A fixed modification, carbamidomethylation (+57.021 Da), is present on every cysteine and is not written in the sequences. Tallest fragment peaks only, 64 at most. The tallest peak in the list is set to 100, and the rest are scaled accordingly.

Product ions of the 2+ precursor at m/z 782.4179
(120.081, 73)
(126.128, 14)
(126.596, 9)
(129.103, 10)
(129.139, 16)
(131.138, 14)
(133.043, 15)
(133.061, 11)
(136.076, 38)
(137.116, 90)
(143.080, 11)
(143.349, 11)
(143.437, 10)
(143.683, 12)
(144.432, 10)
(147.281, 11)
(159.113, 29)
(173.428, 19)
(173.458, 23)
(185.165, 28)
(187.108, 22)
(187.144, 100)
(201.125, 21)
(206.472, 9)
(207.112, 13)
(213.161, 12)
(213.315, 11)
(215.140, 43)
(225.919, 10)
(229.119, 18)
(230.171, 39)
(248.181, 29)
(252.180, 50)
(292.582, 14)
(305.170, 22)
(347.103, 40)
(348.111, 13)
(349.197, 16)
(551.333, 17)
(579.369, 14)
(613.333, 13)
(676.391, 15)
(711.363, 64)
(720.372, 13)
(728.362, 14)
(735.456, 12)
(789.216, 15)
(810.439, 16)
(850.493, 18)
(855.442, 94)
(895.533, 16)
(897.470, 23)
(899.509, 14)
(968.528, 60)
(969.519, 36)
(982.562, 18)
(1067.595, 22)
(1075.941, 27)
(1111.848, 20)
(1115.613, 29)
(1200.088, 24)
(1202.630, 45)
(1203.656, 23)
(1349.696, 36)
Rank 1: TLFSFLGEIEELR[Label:13C(6)15N(4)]
P(correct): 0.80
Other candidates: another sequence or form, 0.20
Fragment annotation:
* 187.144 = a2
* 855.442 = y7
* 120.081 = immonium F
* 968.528 = y8
* 1202.630 = y10
* 215.140 = b2
* 1349.696 = y11

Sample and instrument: The sample analysed here came from Homo sapiens. Conditions of this sample: strain: HEK293T; material: cells; extract: FLAG pull-down of PP7-tagged RNA. Enzyme used for proteolysis: trypsin. Run on Orbitrap Fusion, fragmented with HCD.